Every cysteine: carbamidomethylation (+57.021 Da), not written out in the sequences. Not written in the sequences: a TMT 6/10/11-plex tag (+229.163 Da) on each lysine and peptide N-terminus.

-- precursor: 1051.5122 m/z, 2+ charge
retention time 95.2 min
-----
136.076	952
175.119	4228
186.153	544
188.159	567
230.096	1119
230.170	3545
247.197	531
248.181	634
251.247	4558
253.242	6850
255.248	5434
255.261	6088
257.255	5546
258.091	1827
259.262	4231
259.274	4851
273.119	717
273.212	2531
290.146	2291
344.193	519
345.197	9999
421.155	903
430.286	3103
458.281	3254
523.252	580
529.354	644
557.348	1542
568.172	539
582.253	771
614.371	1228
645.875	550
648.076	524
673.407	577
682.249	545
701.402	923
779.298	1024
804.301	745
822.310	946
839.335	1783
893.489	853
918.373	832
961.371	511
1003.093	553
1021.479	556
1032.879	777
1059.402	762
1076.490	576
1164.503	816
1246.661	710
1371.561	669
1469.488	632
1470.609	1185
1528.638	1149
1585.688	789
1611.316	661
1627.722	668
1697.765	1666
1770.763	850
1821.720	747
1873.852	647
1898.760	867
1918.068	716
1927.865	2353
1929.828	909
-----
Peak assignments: imm Y at 136.076, y1 at 175.119, intact tag at 230.170, y2-NH3 at 273.119, y2 at 290.146, b1 at 345.197, internal-PCY at 421.155, a2 at 430.286, b2 at 458.281, a3 at 529.354, b3 at 557.348, internal-CYED at 568.172, y4 at 582.253, b4 at 614.371, a5 at 673.407, b5 at 701.402, y6-NH3 at 822.310, y6 at 839.335, y8-H2O at 1076.490, y9-NH3 at 1164.503, b10-NH3 at 1246.661, y13-NH3 at 1528.638, y14-NH3 at 1627.722
Best match: DIVGSGYSVRPCYEDR
Estimated probability: 0.99
Close rivals: n/a
Elemental formula: C87[13C]4H141N24[15N]O30S
Share of listed intensity explained: 38%
Bonds covered: 9 of 15
Protein: Cytochrome c oxidase subunit 4 (G5D8W4)
Position in protein: 1-16

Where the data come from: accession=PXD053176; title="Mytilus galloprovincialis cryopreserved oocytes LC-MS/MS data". Taxonomy: Mytilus galloprovincialis. Sample conditions: material: oocytes; multiplexed conditions: seawater control, DMSO 1.5 M, ethylene glycol 1.5 M, each cryoprotectant with flash freezing or monitored slow freezing; fraction: 3. Proteins were proteolysed with trypsin. Which instrument? LTQ Orbitrap Elite.